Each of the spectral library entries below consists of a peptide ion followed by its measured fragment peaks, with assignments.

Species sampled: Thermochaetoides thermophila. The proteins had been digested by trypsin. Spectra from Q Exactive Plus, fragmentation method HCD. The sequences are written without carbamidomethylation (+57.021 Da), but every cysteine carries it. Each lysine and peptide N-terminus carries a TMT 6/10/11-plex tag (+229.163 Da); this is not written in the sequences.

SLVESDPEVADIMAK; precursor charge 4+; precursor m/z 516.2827
102.055 7 E immonium
104.053 18 M immonium
120.080 18
199.107 8 PE-CO internal
201.123 4 VE-CO internal
203.066 4 SD internal
224.160 3 y2++
227.102 28 PE internal
229.118 3 VE internal
230.169 7 whole tag
286.139 5 VAD internal
289.679 3 y3++
298.175 3
314.097 2
317.201 7 b1
326.170 13 PEV internal
342.128 4 DPE internal
359.202 3
376.274 44 y1
397.206 5 PEVA internal
402.290 5 a2
423.201 7
430.285 39 b2
446.309 5
447.311 100 y2
466.228 4
472.287 5
479.256 3
492.264 4
494.223 5
501.358 5 a3
512.234 26 PEVAD internal
529.353 52 b3
534.772 3
536.284 6
543.778 2
563.301 9
578.352 46 y3
593.313 2
597.323 3
601.330 9
625.318 7 PEVADI internal
627.260 2
646.339 13
658.396 29 b4
664.349 17
665.327 8
672.367 7
691.436 10 y4
727.418 5 b5-H2O
736.365 6
745.429 7 b5
806.463 12 y5
811.418 7
842.445 9 b6-H2O
859.449 2
860.455 62 b6
877.499 15 y6
882.455 3
976.568 6 y7
1011.496 3
1068.539 3 b8-H2O
1086.550 19 b8
1371.681 3 b11
Reliability: 0.99

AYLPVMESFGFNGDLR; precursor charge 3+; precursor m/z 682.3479
104.053 10 M immonium
120.080 37 F immonium
136.075 14 Y immonium
173.465 20
175.118 7 y1
197.128 4 PV internal
199.071 4
207.112 7 SF-CO internal
230.169 15 whole tag
233.095 5 ME-CO internal
235.107 5 SF internal
248.180 27
261.089 10 ME internal
288.202 45 y2
301.206 5 b1
330.111 10
337.706 12
343.254 5
376.275 14
436.274 4 a2
460.251 5 y4
464.269 22 b2
503.284 19
505.318 10
549.359 7 a3
574.293 14 y5
576.350 6
577.353 100 b3
579.845 4
618.403 9
638.352 7
666.346 25
673.369 7
674.411 9 b4
679.395 9
689.815 4
714.913 12
721.361 20 y6
745.480 13 a5
761.355 6 y7-NH3
765.423 26
765.937 14
772.472 4
773.475 100 b5
778.383 74 y7
804.371 7
818.367 8
820.960 8
829.466 12
836.452 24
886.002 7
904.513 13 b6
925.451 29 y8
949.537 7
1012.482 28 y9
1033.558 9 b7
1064.563 17
1079.581 4
1102.578 13 b8-H2O
1120.589 4 b8
1123.508 5 y10-H2O
1141.524 17 y10
1272.558 13 y11
1340.660 6
Reliability: 0.99

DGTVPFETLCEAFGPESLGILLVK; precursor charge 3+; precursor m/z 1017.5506
120.080 5 F immonium
155.081 5 GP internal
173.462 16
173.472 18
227.102 12 PE internal
230.169 19 whole tag
248.180 6
284.123 8 GPE internal
284.160 5
284.196 4 LGI internal
290.079 13 CE internal
296.123 8 PES-H2O internal
314.134 7 PES internal
350.196 5
361.116 12 CEA internal
371.156 6 GPES internal
374.169 9 PFE internal
376.274 53 y1
434.257 5
457.207 12
475.342 48 y2
484.239 5 PESLG internal
488.251 6
489.359 4
491.283 5
503.265 12 b3
529.771 11
538.774 11
574.339 10 a4
584.321 4 b4-H2O
586.314 13
588.426 48 y3
602.333 100 b4
610.353 4
626.352 4
630.328 4
638.348 13
701.511 56 y4
751.434 19
814.595 14 y5
846.453 13 b6
852.478 9
871.615 58 y6
876.096 4
877.368 5
948.406 4
975.497 33 b7
984.697 13 y7
999.550 6
1011.553 4 precursor-H2O+++
1058.529 18 b8-H2O
1071.727 13 y8
1076.545 24 b8
1171.606 6 b9-H2O
1189.625 27 b9
1297.823 24 y10
1349.654 7 b10
1354.842 25 y11
1478.698 10 b11
1501.919 11 y12
1549.732 14 b12
1696.797 8 b13
1754.836 4
1931.633 7
Reliability: 0.99

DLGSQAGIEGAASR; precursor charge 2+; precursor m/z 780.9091
112.087 8 R-NH3 immonium
158.092 9 y1-NH3
173.465 36
175.118 38 y1
230.169 68 whole tag
245.123 17 y2-NH3
248.180 35
273.211 14
316.160 14 y3-NH3
333.188 9 y3
345.196 92 b1
376.274 30
429.729 15
430.285 20 a2
444.219 9 y5-NH3
458.280 34 b2
461.245 66 y5
486.271 10
503.273 7
515.301 17 b3
562.353 19
566.875 7
574.339 7 a4
590.287 12 y6
602.331 18 b4
617.360 16
666.917 10
702.443 23
730.391 34 b5
759.446 16
759.951 55
760.395 34 y8
762.411 17
762.901 9
765.902 11
771.905 64 precursor-H2O++
772.402 70 precursor-NH3++
772.931 31
801.429 36 b6
831.430 35 y9
858.451 61 b7
943.539 10 a8
959.489 14 y10
960.662 11
971.533 32 b8
1031.693 7
1046.519 22 y11
1058.599 9
1100.575 49 b9
1103.539 76 y12
1132.740 7
1157.598 9 b10
1216.624 93 y13
1228.637 19 b11
1299.671 11 b12
1331.651 30
1386.680 15
1388.680 11
1390.730 8
1402.687 21
1403.688 73
1404.693 75
1405.698 81
1406.696 100
Reliability: 0.99

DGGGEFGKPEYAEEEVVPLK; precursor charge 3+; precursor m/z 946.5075
105.167 4
105.204 9
105.209 5
105.241 7
105.246 4
105.279 4
173.149 4
173.464 32
173.473 12
230.169 31 whole tag
345.196 12 b1
376.274 24 y1
429.284 4
432.292 5
585.412 4
586.411 100 y3
587.323 5
589.832 8
603.827 27 b8++
645.303 8 b5
685.478 23 y4
700.407 4
716.876 10 b10++
717.379 17 b10++ isotope
784.409 7
798.407 11 b11++
833.924 11 b12++
834.429 15 b12++ isotope
898.446 9 b13++
898.950 19 b13++ isotope
911.819 17
913.593 8 y6
932.503 4
940.507 7 precursor-H2O+++
962.965 14 b14++
963.470 22 b14++ isotope
977.487 4
1013.492 7
1027.488 41 b15++
1027.990 58 b15++ isotope
1063.530 9
1077.022 33 b16++
1077.523 58 b16++ isotope
1097.114 4 y15++
1126.559 28 b17++
1127.059 56 b17++ isotope
1151.589 5
1161.589 6
1172.680 4
1206.642 5 b8
1216.119 6
1242.712 5 y9
1247.157 4 y19++
1247.665 9 y19++ isotope
1279.632 5
1291.181 4
1304.676 6
1331.660 4
1333.688 4
1340.190 5
1340.693 15
1341.202 29
1632.873 6
1931.905 7
Reliability: 0.99

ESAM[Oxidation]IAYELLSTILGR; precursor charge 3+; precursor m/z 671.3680
102.054 13 E immonium
110.071 20
120.080 25
136.075 41 Y immonium
173.461 43
173.471 100
230.169 31 whole tag
248.180 22
293.113 11
317.043 10
332.661 25
345.321 11
372.222 11
376.274 80
389.202 12
393.297 23
396.827 15
424.722 25
448.017 11
458.308 12 y4
463.305 11
477.323 31
489.359 27
513.853 13
517.280 18 b3
531.316 11
542.600 12
547.328 11
548.319 13
548.361 10
559.356 17 y5
584.819 12
596.382 12
609.822 13
612.782 11
627.367 11
646.386 51 y6
664.317 60 b4
665.139 12
667.835 11
722.415 13
726.379 10
759.467 22 y7
764.417 13
775.903 13
776.409 15
777.398 24 b5
778.412 14
811.521 10
837.918 10
848.434 47 b6
865.318 10
872.554 21 y8
877.495 19
1001.594 20 y9
1061.758 12
1136.771 12
1140.543 24 b8
1164.663 21 y10
1184.668 10
1394.037 13
1653.512 11
1850.592 11
1963.341 10
Reliability: 0.99